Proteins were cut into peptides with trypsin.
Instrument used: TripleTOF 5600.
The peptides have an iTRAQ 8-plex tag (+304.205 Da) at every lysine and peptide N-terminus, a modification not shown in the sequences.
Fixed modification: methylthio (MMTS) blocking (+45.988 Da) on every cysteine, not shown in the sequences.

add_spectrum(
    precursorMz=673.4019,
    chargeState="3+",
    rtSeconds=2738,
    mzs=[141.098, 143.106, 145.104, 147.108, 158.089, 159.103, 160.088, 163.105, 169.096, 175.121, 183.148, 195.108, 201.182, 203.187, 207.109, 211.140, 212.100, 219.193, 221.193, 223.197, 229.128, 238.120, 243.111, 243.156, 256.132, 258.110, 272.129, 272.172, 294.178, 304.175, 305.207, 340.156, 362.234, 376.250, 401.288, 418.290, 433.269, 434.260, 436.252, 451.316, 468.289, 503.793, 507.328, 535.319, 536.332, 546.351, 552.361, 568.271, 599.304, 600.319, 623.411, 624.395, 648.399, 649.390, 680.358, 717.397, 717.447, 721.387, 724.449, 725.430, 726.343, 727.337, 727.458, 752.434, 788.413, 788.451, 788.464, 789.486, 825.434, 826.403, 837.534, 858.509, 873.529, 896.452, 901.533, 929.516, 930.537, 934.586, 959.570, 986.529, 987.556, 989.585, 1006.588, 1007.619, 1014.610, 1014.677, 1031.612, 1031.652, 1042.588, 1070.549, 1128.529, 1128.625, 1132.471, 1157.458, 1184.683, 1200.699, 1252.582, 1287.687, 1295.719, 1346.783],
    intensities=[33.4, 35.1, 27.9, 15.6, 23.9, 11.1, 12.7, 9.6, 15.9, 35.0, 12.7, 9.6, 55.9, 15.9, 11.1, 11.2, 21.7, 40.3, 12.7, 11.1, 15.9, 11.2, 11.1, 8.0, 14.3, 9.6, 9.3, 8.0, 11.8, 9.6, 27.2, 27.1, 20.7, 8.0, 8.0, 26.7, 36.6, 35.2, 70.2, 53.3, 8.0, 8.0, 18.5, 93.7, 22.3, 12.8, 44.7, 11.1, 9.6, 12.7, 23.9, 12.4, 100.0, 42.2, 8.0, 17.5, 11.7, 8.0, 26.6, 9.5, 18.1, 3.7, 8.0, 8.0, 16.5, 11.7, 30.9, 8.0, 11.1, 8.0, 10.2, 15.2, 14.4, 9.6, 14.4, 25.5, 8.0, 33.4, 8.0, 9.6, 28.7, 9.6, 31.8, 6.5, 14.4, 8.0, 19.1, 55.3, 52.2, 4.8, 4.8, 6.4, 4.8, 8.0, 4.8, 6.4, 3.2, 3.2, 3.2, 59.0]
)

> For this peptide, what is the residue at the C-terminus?
K, lysine.

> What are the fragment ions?
451.316 (y1 +K), 552.361 (y2 +T), 724.449 (y4 +TA), 837.534 (y5 +L), 934.586 (y6 +P), 436.252 (b1 +M), 535.319 (b2 +V), 648.399 (b3 +I), 987.556 (b6 +PNQ), 1014.610 (y7-NH3), 507.328 (a2)

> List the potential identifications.
#1 MVIPNQPPLTATK (confidence 99%)